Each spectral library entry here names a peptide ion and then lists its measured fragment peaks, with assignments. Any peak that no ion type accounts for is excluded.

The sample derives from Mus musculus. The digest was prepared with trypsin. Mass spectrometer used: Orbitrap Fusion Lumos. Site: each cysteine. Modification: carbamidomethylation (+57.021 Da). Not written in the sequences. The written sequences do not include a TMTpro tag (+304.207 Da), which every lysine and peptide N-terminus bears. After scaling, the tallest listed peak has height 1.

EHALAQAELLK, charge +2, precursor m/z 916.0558
642.356   1.000 = b3, 571.318   0.752 = b2, 755.441   0.735 = b4,
434.259   0.625 = b1, 451.322   0.595 = y1, 826.481   0.484 = b5,
954.538   0.453 = b6, 1154.618   0.371 = b8, 564.407   0.356 = y2,
543.324   0.261 = a2, 877.570   0.258 = y5, 305.215   0.255 = cleaved tag,
677.492   0.254 = y3, 1076.662   0.239 = y7, 1267.705   0.227 = b9,
1025.573   0.198 = b7, 1005.636   0.175 = y6, 614.361   0.171 = a3,
406.261   0.153 = a1, 727.446   0.146 = a4, 1380.803   0.120 = b10,
806.532   0.117 = y4, 1189.756   0.117 = y8, 477.771   0.101 = b6++,
110.072   0.091 = immonium H, 209.105   0.074 = int. HA, 577.815   0.072 = b8++,
1260.803   0.070 = y9, 988.597   0.065 = y6-NH3, 1126.622   0.056 = a8,
1397.838   0.055 = y10, 413.745   0.054 = b5++, 1058.670   0.045 = y7-H2O,
393.227   0.045 = int. HALA, 1239.708   0.042 = a9
Estimated confidence: 99%

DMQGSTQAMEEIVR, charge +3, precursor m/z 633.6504
420.244   1.000 = b1, 175.120   0.783 = y1, 551.283   0.726 = b2,
847.441   0.653 = y7, 776.396   0.594 = y6, 736.365   0.540 = b4,
101.072   0.415 = immonium Q, 645.364   0.367 = y5, 679.346   0.336 = b3,
104.053   0.310 = immonium M, 305.215   0.269 = cleaved tag, 958.478   0.263 = y8-NH3,
823.397   0.243 = b5, 158.093   0.211 = y1-NH3, 516.321   0.177 = y4,
975.504   0.174 = y8, 805.389   0.171 = b5-H2O, 390.134   0.165 = int. MEE,
230.114   0.154 = int. TQ, 259.094   0.144 = int. EE, 387.270   0.143 = y3
Estimated confidence: 99%

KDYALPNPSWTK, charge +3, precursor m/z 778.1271
543.827   1.000 = b4++, 600.371   0.673 = b5++, 552.370   0.657 = y2,
451.323   0.627 = y1, 922.535   0.613 = y5, 426.776   0.451 = b2++,
738.446   0.411 = y3, 1086.654   0.367 = b4, 212.105   0.363 = int. PN,
508.310   0.297 = b3++, 305.217   0.276 = cleaved tag, 705.913   0.251 = b7++,
825.491   0.234 = y4, 1133.634   0.222 = y7, 1015.620   0.218 = b3,
852.548   0.210 = b2, 159.093   0.172 = immonium W, 1199.737   0.172 = b5,
904.523   0.126 = y5-H2O, 185.093   0.099 = int. PS, 461.773   0.084 = y5++,
737.522   0.077 = b1, 184.109   0.075 = int. PN-CO, 987.626   0.070 = a3
Estimated confidence: 99%

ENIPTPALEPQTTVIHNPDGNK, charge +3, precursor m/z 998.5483
661.387   1.000 = b3, 834.473   0.856 = y5, 548.306   0.593 = b2,
633.394   0.537 = a3, 859.489   0.418 = b5, 1269.707   0.321 = b9,
110.072   0.287 = immonium H, 948.510   0.285 = y6, 434.255   0.270 = b1,
622.382   0.246 = y3, 226.121   0.211 = int. PQ, 1140.665   0.209 = b8,
1027.575   0.199 = b7, 451.317   0.189 = y1, 520.306   0.175 = a2,
411.225   0.148 = int. PALE, 169.097   0.131 = int. PA, 251.151   0.121 = int. IH,
365.195   0.117 = int. IHN
Estimated confidence: 99%